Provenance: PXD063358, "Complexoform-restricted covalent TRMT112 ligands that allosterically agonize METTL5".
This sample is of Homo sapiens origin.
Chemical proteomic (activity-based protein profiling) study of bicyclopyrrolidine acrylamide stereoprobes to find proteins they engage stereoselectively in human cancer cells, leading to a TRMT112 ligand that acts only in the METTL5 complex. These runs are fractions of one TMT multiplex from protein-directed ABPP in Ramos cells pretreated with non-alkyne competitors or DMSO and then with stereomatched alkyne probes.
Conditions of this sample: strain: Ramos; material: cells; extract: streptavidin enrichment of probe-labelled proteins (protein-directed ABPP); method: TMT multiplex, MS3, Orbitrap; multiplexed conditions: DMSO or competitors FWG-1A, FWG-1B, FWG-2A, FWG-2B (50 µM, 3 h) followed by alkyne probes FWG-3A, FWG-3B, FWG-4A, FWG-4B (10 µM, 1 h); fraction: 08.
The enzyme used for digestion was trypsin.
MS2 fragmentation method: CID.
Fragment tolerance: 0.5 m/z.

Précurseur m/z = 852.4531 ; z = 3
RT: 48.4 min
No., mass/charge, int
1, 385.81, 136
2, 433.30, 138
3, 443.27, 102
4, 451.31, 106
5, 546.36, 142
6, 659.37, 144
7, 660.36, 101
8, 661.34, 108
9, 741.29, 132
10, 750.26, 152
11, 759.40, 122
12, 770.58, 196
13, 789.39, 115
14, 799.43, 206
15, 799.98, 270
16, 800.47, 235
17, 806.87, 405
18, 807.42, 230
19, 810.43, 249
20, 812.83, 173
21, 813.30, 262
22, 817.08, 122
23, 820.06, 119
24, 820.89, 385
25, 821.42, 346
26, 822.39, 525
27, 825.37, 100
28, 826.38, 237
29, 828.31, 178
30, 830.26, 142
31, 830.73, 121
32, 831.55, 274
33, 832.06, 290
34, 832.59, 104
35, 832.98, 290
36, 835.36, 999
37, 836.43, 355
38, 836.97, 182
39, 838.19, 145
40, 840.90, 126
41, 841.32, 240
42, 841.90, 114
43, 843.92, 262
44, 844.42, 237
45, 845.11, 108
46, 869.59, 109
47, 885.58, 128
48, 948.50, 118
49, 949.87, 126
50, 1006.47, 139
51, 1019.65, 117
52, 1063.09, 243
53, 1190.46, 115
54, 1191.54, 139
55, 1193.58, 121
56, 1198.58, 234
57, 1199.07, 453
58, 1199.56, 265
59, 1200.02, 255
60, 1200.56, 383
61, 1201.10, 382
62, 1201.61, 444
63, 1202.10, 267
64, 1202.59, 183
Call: [+304.2071]-QLLC[+57.0215]GAAIGTHEDDK[+304.2071]YR
ID confidence: 90%
Chemical formula: C98[13C]14H181N27[15N]4O34S
Bonds covered: 5 of 16
Source protein: Inosine-5'-monophosphate dehydrogenase 2 (IMPDH2, P12268)
Species: Homo sapiens
Order not fixed by the main ion series: C4-D13, K15-R17
Fragment ions:
* 770.58 = y3 +K[+304.2071]YR
* 885.58 = y4 +D
* 433.30 = b1 +[+304.2071]-Q
* 546.36 = b2 +L
* 659.37 = b3 +L